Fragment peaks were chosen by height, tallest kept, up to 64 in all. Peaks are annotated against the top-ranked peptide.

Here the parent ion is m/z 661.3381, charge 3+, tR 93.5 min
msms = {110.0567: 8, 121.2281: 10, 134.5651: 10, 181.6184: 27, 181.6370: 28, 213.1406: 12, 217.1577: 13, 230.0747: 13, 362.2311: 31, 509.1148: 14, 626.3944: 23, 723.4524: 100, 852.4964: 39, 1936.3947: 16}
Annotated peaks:
m/z 626.3944: y5
m/z 723.4524: y6
m/z 362.2311: y6^2
m/z 852.4964: y7
Shortlist: {"SMQQVDVNDIEPPQLIR": 0.60}
Observed mass: 1980.992 Da

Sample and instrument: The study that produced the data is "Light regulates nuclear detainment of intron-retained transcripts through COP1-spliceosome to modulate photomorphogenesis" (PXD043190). The sample under study is from Arabidopsis thaliana. Recorded for this sample: genotype: DCS3 overexpression (HA tag); treatment: immunoprecipitation bait DCS3 (HA tag). The peptides come from proteins digested with trypsin. Instrument: Orbitrap Fusion; fragmentation: HCD.